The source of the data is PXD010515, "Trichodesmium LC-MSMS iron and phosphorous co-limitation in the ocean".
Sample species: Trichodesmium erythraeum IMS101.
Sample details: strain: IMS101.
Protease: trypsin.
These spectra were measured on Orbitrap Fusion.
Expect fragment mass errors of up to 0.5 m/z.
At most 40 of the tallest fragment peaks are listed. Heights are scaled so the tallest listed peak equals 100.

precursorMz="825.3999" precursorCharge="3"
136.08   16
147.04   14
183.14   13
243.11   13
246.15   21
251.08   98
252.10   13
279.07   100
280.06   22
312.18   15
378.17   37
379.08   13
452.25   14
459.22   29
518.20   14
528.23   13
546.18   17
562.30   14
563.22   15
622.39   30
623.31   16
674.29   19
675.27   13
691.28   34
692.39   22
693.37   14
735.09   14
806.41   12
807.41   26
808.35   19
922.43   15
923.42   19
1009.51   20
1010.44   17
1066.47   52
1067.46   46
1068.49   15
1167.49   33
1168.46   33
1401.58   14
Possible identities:
1. DYVANQPLTASFTGSDNAYNVVK	very high, 99%
Modifications: none
Molecular formula: C109H164N28O38
Calculated mass: 2473.1761 Da
Error: +0.7 ppm
Taxon: Trichodesmium erythraeum
Order not fixed by the main ion series: D1-Y2, A4-N5, P7-A10, S11-F12, N20-V21
Fragment matches: 147.04 -> y1 +K; 246.15 -> y2 +V; 459.22 -> y4 +NV; 622.39 -> y5 +Y; 312.18 -> y5++; 693.37 -> y6 +A; 807.41 -> y7 +N; 922.43 -> y8 +D; 1009.51 -> y9 +S; 1066.47 -> y10 +G; 1167.49 -> y11 +T; 1401.58 -> y13 +SF; 279.07 -> b2 +DY; 378.17 -> b3 +V; 563.22 -> b5 +AN; 691.28 -> b6 +Q; 546.18 -> b5-NH3; 674.29 -> b6-NH3; 251.08 -> a2; 136.08 -> immonium Y; 379.08 -> b3 iso1; 623.31 -> y5 iso1